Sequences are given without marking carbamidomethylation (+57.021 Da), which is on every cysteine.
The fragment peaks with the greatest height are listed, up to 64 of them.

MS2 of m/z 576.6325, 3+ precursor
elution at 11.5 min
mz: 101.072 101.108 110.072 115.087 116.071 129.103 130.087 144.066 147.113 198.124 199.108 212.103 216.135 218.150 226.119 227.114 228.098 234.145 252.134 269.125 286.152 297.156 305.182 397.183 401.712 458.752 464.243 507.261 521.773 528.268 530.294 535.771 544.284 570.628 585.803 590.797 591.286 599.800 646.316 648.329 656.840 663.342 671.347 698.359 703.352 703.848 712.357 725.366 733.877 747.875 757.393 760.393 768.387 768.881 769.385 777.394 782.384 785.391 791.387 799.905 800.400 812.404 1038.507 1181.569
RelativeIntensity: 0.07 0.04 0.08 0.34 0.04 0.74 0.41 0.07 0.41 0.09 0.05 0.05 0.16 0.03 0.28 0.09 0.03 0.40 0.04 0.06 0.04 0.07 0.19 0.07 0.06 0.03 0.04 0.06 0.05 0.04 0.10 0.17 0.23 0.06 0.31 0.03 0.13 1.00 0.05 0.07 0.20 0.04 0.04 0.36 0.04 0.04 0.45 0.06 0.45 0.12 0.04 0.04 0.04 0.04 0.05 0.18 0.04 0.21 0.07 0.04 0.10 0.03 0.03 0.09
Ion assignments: immonium Q at 101.072, immonium K at 101.108, a1 at 116.071, y1-H2O at 129.103, y1-NH3 at 130.087, b1 at 144.066, y1 at 147.113, int. QP-CO at 198.124, int. PN at 212.103, y2-H2O at 216.135, int. QP at 226.119, y2 at 234.145, int. PNG at 269.125, int. PQA at 297.156, y3 at 305.182, int. PNGQ at 397.183, b7++ at 401.712, b9++ at 507.261, y5 at 530.294, b10++ at 535.771, prec-H2O+++ at 570.628, b11-H2O++ at 590.797, b11-NH3++ at 591.286, b11++ at 599.800, b6 at 646.316, b12++ at 648.329, y13++ at 671.347, b13-H2O++ at 703.352, b13-NH3++ at 703.848, b13++ at 712.357, b14++ at 747.875, b15-H2O++ at 782.384, b7-NH3 at 785.391, b15++ at 791.387, b11-NH3 at 1181.569
Call: [Acetyl]-TSRSTARPNGQPQASK
Confidence: near certain, 99%
Formula: C69H118N26O26
Monoisotopic mass: 1726.8711 Da
Share of listed intensity explained: 66%
Bond coverage: 11 of 15
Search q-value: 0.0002
Species: Mus musculus
Order not shown by the fragments: S2-R3, S4-A6, P8-N9

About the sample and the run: The sample analysed here came from Mus musculus. Sample details: fraction: SAX fraction pH 11. Enzymatic digestion was performed using trypsin. Precursors were fragmented using HCD.